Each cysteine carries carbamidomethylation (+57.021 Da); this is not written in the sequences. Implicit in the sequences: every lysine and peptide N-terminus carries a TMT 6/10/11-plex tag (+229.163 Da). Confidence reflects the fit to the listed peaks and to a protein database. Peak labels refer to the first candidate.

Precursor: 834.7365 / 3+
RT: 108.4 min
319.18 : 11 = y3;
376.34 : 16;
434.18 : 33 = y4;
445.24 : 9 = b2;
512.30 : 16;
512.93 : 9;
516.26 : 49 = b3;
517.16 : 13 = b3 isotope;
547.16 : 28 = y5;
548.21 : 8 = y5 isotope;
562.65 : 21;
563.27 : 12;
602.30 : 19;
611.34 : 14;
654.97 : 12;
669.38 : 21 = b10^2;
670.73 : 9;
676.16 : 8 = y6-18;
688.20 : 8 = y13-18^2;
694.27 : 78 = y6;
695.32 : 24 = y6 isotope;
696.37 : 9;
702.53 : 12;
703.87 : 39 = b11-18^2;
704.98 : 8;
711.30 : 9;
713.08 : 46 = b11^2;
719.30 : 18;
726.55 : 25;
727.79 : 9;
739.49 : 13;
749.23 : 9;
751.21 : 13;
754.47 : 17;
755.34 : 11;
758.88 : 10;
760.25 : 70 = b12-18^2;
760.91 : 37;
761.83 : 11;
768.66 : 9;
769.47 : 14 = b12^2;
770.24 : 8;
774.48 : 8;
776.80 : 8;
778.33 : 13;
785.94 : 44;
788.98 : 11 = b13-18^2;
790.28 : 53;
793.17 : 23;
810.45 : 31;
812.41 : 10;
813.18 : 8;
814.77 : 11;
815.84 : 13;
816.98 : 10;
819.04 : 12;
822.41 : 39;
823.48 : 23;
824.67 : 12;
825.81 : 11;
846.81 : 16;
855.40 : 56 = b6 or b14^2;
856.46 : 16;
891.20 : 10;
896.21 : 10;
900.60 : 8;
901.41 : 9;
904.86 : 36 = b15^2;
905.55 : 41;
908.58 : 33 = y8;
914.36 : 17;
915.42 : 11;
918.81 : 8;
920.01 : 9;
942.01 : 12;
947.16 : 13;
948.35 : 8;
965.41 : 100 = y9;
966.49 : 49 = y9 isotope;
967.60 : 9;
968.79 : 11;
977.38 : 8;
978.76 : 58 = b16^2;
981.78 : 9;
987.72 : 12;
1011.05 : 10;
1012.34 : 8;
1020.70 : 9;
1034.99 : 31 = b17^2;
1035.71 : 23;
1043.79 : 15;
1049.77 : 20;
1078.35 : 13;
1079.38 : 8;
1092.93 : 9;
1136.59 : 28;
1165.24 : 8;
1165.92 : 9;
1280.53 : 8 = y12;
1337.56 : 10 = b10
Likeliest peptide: SQAPLESS[Phospho]LDSLGDVFLDSGR
Certainty: 65%
Close rivals: SQAPLES[Phospho]SLDSLGDVFLDSGR (confidence 35%)
Same sequence; the site is what is uncertain.
Species: Homo sapiens

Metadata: Source species: Homo sapiens. The sample: strain: HEK293T; material: cells; extract: phosphopeptide enrichment (Fe-NTA); fraction: 5. Digestion was done with trypsin. Spectra were recorded on Orbitrap Fusion Lumos using CID fragmentation. Fragments were measured at unit resolution, so match them within 0.5 m/z.